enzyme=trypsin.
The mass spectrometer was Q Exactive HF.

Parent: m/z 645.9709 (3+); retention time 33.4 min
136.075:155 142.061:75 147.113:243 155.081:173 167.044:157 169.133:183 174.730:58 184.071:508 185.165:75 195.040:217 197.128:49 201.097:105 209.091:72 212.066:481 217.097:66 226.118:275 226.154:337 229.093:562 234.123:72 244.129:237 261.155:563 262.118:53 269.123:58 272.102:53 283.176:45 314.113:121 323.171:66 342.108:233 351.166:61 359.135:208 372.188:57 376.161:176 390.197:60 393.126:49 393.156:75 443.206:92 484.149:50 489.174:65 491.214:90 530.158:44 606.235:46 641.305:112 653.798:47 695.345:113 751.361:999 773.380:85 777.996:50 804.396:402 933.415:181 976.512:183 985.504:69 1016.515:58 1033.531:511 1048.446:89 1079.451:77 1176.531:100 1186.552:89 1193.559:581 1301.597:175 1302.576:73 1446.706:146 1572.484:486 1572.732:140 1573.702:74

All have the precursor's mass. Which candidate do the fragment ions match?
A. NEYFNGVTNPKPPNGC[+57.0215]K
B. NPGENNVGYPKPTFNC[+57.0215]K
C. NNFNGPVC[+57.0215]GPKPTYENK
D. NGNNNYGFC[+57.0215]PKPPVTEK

NNFNGPVC[+57.0215]GPKPTYENK, choice C. Series b and y, matched ions: 2 for A, 2 for B, 11 for C and 1 for D.

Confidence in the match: 99%
Assigned peaks: y1+ 147.113; y2+ 261.155; y3+ 390.197; y6+ 751.361; y8+ 976.512; y9+ 1033.531; y10+ 1193.559; y12++ 695.345; y13+ 1446.706; b2+ 229.093; b3+ 376.161; y2-NH3+ 244.129; y3-H2O+ 372.188; y10-NH3+ 1176.531; b2-NH3+ 212.066; b3-NH3+ 359.135; a2+ 201.097; int. GP 155.081; int. PV-CO 169.133; int. PV 197.128; int. PK 226.154; int. NF-CO 234.123; int. NF 262.118; int. NGP 269.123; int. GPK 283.176; int. C[+57.0215]GPK 443.206; int. PTYE 491.214; immonium Y 136.075